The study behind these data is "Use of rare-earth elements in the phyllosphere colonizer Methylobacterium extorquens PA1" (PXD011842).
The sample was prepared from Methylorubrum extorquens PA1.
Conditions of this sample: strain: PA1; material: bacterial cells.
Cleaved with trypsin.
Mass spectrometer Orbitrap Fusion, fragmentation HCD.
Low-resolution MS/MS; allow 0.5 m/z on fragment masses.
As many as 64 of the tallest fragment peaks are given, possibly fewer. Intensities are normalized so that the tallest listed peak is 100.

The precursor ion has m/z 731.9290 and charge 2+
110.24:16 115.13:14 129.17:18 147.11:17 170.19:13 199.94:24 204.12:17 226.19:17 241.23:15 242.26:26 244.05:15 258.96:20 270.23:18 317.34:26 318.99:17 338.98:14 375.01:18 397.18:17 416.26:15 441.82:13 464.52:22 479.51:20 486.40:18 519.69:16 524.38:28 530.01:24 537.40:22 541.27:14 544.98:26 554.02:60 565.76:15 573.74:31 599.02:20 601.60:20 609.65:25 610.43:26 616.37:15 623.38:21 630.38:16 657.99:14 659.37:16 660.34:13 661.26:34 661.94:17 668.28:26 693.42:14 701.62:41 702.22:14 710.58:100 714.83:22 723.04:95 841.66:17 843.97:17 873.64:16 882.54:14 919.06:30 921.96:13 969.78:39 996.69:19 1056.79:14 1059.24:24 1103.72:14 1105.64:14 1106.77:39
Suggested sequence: [+43.0058]-VTIHSGRPGVVIGK
Confidence: likely, 75%
Other candidates: other, long shot, 25%
Measured neutral mass: 1461.843 Da
Peak labels: 110.24 is Imm-H, 115.13 is a1, 129.17 is y1-H2O, 147.11 is y1, 204.12 is y2, 226.19 is b2-H2O, 244.05 is b2, 317.34 is y3, 416.26 is y4, 554.02 is y11 2+, 610.43 is a6 or y12 2+, 661.26 is y13 2+, 723.04 is precursor-H2O 2+, 873.64 is b8-H2O, 882.54 is y9, 969.78 is y10, 1106.77 is y11